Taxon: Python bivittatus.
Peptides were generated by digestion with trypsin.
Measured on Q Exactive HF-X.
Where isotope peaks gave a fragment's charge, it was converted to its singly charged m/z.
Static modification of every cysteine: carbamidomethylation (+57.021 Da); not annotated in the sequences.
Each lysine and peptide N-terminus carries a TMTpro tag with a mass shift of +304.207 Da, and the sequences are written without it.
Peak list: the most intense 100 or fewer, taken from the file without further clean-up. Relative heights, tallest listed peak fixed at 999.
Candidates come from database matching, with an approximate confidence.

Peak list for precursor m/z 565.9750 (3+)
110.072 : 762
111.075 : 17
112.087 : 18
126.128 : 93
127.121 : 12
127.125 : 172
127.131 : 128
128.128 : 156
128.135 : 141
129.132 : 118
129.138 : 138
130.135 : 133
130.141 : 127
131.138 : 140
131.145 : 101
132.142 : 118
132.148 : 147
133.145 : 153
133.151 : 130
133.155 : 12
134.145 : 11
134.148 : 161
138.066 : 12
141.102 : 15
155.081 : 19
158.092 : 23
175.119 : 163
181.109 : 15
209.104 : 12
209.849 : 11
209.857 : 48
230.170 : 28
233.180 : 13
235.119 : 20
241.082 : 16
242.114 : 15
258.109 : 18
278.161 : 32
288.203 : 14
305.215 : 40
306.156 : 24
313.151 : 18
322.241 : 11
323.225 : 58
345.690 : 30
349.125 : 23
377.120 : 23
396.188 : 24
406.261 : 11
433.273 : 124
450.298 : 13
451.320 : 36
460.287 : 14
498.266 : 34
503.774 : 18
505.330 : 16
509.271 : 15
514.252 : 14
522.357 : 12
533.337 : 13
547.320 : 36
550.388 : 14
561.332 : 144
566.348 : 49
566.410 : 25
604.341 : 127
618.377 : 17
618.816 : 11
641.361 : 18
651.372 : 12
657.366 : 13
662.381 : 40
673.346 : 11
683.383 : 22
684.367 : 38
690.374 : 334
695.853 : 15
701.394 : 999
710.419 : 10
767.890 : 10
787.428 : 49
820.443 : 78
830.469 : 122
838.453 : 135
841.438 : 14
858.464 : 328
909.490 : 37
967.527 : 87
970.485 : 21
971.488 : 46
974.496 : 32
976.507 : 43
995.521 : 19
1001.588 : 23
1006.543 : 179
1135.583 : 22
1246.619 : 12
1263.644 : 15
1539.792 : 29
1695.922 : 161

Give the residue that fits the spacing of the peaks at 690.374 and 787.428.
Subtraction gives 97.054, which matches the residue mass of proline (P) (97.053).

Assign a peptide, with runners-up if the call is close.
QQEPAHPGSATLR - 0.99

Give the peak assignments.
175.119 → y1
288.203 → y2
460.287 → y4
547.320 → y5
604.341 → y6
701.394 → y7
838.453 → y8
909.490 → y9
1006.543 → y10
503.774 → y10 2+
1135.583 → y11
1263.644 → y12
433.273 → b1
561.332 → b2
690.374 → b3
787.428 → b4
858.464 → b5
995.521 → b6
498.266 → b6 2+
618.816 → b9 2+
158.092 → y1-NH3
683.383 → y7-H2O
684.367 → y7-NH3
820.443 → y8-H2O
1246.619 → y12-NH3
673.346 → b3-NH3
841.438 → b5-NH3
695.853 → b11-H2O 2+
533.337 → a2
662.381 → a3
830.469 → a5
967.527 → a6
155.081 → int(PG)
181.109 → int(AH-CO)
209.104 → int(AH)
235.119 → int(HP)
242.114 → int(PGS)
258.109 → int(QE)
306.156 → int(PAH)
313.151 → int(PGSA)
110.072 → immonium H
112.087 → immonium R-NH3
305.215 → tag ion
126.128 → reporter ion
127.121 → reporter ion
127.125 → reporter ion
127.131 → reporter ion
128.128 → reporter ion
128.135 → reporter ion
129.132 → reporter ion
129.138 → reporter ion
130.135 → reporter ion
130.141 → reporter ion
131.138 → reporter ion
131.145 → reporter ion
132.142 → reporter ion
132.148 → reporter ion
133.145 → reporter ion
133.151 → reporter ion
133.155 → reporter ion
134.145 → reporter ion
134.148 → reporter ion
111.075 → immonium H isotope

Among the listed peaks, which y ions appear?
y1, y2, y4, y5, y6, y7, y8, y9, y10, y11 and y12.

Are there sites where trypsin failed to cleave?
None.